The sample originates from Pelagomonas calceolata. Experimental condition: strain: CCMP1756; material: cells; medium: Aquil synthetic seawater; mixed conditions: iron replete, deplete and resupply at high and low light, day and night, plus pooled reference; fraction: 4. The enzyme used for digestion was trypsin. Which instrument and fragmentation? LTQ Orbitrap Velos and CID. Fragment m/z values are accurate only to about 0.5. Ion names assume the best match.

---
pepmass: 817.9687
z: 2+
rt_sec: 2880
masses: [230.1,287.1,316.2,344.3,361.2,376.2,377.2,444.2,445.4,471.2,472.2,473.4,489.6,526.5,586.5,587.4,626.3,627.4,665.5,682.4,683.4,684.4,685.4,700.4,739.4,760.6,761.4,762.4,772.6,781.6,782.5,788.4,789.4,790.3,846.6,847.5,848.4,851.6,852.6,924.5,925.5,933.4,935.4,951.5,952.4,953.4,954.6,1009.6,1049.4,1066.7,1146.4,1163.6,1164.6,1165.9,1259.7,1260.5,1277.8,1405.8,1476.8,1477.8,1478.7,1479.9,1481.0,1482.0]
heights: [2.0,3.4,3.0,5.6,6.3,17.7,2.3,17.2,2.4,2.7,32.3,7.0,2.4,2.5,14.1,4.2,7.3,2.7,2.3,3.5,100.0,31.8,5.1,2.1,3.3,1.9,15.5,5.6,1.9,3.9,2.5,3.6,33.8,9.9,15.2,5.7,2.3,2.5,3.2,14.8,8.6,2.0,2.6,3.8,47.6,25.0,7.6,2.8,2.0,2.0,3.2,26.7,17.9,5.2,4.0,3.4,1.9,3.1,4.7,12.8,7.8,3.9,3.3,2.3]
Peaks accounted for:
- y1 +K[TMT6plex], 376.2
- y3 +PI, 586.5
- y4 +P, 683.4
- y5 +Y, 846.6
- y6 +Y, 1009.6
- y7 +G, 1066.7
- y8 +P, 1163.6
- b1 +[TMT6plex]-G, 287.1
- b2 +G, 344.3
- b3 +Q, 472.2
- b5 +PG, 626.3
- b6 +Y, 789.4
- b7 +Y, 952.4
- b8 +P, 1049.4
- b10 +PI, 1259.7
- y4-18, 665.5
- b7-17, 935.4
- a2, 316.2
- a3, 444.2
- a6, 761.4
- a7, 924.5
- y1 iso1, 377.2
- b3 iso1, 473.4
- y3 iso1, 587.4
- b5 iso1, 627.4
- y4 iso1, 684.4
- b6 iso1, 790.3
- y5 iso1, 847.5
- b7 iso1, 953.4
- y8 iso1, 1164.6
- b10 iso1, 1260.5
Proposed peptides: {"[TMT6plex]-GGQPGYYPPIK[TMT6plex]": "99%"}
Elemental formula: C72[13C]8H121N15[15N]2O19; Backbone bonds with an ion: 9 of 10; Order taken from the database: P9-I10